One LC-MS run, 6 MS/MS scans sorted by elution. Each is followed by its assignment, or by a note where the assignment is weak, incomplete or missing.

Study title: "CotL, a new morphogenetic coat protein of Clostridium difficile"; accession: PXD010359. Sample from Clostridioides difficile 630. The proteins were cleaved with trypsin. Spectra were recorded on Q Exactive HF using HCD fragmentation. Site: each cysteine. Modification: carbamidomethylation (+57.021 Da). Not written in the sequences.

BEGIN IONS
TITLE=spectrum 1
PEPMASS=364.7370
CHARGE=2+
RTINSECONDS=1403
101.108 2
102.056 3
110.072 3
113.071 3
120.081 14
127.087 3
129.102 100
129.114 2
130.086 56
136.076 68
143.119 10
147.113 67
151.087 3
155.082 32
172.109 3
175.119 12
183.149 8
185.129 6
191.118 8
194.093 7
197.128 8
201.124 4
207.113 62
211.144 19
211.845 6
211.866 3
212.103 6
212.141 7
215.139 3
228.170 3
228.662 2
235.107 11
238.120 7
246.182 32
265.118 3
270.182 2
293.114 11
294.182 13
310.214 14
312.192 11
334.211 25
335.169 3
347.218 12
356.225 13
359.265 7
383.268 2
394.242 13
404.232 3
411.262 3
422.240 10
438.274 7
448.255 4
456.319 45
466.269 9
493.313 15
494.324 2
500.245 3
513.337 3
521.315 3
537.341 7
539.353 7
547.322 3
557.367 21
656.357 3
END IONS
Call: KSGIPVK
Estimated probability: 20%
Not ruled out: KSGPIVK (10%)
The peaks leave doubt about the order of one residue pair.
Peak labels, taking the likeliest candidate:
- 101.108: a1
- 129.102: y1-H2O
- 130.086: y1-NH3
- 147.113: y1
- 228.170: y2-H2O
- 228.662: y4^2
- 246.182: y2
- 310.214: int(IPV)
- 356.225: precursor-NH3^2
- 456.319: y4
- 466.269: b5-NH3
- 513.337: y5

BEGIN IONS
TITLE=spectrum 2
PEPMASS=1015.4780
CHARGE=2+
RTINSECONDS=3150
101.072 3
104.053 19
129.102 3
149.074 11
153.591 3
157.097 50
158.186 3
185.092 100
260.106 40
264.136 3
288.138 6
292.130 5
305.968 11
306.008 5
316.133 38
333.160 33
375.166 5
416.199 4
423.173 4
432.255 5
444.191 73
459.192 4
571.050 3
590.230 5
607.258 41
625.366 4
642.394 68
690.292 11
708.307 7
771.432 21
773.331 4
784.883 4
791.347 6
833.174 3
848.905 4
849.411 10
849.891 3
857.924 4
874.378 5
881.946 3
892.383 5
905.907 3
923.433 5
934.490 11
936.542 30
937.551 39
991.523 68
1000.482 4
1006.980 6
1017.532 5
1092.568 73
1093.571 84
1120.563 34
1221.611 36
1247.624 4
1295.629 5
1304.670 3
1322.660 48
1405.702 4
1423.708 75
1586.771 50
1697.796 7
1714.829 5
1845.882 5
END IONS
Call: unassigned

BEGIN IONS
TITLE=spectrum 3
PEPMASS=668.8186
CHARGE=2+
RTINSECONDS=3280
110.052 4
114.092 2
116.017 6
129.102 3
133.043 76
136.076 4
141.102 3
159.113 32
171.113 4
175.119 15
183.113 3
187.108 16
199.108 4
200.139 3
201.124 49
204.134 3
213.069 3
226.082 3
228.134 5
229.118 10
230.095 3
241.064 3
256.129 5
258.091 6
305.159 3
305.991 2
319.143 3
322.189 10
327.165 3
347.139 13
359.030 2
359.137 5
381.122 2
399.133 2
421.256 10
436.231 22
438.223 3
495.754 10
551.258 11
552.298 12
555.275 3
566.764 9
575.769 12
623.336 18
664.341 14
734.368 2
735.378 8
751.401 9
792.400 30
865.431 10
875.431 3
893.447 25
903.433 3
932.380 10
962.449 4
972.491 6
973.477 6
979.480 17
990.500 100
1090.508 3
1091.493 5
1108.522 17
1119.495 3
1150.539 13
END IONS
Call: SVCPTGALDFNR
Estimated probability: 98%
Peak labels:
- 133.043: C(cam) immonium
- 159.113: a2
- 171.113: int(PT-CO)
- 175.119: y1
- 187.108: b2
- 199.108: int(PT)
- 201.124: int(LD-CO)
- 229.118: int(LD)
- 230.095: int(CP-CO)
- 256.129: int(PTG)
- 258.091: int(CP)
- 319.143: a3
- 327.165: int(PTGA)
- 347.139: b3
- 359.137: int(CPT)
- 436.231: y3
- 438.223: y8-H2O^2
- 495.754: y9^2
- 551.258: y4
- 555.275: int(PTGALD)
- 566.764: y10-H2O^2
- 575.769: y10^2
- 664.341: y5
- 735.378: y6
- 792.400: y7
- 875.431: y8-H2O
- 893.447: y8
- 972.491: y9-H2O
- 973.477: y9-NH3
- 990.500: y9
- 1150.539: y10

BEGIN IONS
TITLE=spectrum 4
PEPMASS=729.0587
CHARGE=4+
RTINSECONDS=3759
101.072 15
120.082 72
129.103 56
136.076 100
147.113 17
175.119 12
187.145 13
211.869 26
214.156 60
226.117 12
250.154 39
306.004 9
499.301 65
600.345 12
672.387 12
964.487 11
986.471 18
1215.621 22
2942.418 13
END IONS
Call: no confident match

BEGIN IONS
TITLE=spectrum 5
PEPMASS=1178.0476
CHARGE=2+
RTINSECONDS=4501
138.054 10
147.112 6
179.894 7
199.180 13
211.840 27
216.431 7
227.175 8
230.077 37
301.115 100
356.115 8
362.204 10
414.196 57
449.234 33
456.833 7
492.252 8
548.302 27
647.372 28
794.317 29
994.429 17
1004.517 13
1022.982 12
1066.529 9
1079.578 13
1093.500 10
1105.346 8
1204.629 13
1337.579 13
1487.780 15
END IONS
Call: NDALIYTNIDEVSICNNDGSK
Estimated probability: 90%
Peak labels:
- 147.112: y1
- 199.180: int(LI-CO)
- 227.175: int(LI)
- 230.077: b2
- 301.115: b3
- 414.196: b4
- 794.317: y7
- 994.429: y9
- 1093.500: y10
- 1337.579: y12

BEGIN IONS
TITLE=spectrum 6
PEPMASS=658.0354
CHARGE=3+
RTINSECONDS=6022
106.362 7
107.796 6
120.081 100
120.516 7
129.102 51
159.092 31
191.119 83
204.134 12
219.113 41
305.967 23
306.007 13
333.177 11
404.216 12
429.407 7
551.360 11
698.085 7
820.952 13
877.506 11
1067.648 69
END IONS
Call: AFLGDSWKPLINLIAEGK
Estimated probability: 90%
Peak labels:
- 120.081: F immonium
- 129.102: y1-H2O
- 159.092: W immonium
- 191.119: a2
- 204.134: y2
- 219.113: b2
- 333.177: y3
- 404.216: y4
- 820.952: y15^2
- 877.506: y16^2
- 1067.648: y10